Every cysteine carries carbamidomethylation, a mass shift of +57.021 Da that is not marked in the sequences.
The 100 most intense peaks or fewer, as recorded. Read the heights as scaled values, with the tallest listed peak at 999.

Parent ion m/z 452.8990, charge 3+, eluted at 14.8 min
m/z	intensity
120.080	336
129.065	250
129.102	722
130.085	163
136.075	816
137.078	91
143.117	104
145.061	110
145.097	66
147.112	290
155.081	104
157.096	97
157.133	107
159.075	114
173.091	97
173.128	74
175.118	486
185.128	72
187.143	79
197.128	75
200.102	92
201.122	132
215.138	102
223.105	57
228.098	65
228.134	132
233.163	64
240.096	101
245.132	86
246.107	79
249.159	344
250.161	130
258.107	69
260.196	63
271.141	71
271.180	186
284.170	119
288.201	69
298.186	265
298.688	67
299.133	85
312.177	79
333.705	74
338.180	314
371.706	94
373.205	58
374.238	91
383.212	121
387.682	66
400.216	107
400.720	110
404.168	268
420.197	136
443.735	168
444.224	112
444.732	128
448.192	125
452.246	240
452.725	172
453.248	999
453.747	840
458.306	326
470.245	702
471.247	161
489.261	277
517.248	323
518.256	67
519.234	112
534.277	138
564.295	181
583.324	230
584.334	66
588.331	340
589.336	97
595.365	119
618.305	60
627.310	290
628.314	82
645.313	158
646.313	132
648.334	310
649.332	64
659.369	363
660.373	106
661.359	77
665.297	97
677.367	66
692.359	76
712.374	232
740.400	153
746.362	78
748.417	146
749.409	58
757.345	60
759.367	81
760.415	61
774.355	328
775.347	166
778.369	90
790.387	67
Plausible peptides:
  RSCLQEISAHR - 99%
Formula: C54H93N21O18S
Precursor mass error: +1.7 ppm
Intensity explained: 24%
Bond coverage: 8 of 10
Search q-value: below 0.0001
Protein match: Striatin N-terminal domain-containing protein (cash-1, A0A486WY88)
Residues: 635-645
Species: Caenorhabditis elegans
Residues the ladder does not order: R1-C3
Ions assigned: 175.118 y1; 312.177 y2; 383.212 y3; 470.245 y4; 583.324 y5; 712.374 y6; 404.168 b3; 517.248 b4; 645.313 b5; 774.355 b6; 387.682 b6 2+; 444.224 b7 2+; 627.310 b5-H2O; 489.261 a4; 746.362 a6; 471.247 y4 M+1; 518.256 b4 M+1; 628.314 b5-H2O M+1; 646.313 b5 M+1

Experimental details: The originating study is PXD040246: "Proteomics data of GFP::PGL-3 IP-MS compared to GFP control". Sample species: Caenorhabditis elegans. The sample: material: embryos; treatment: heat stress (26 °C); extract: GFP-Trap immunoprecipitation. The peptides come from proteins digested with trypsin. Precursors were fragmented using HCD; instrument: Orbitrap Exploris 480.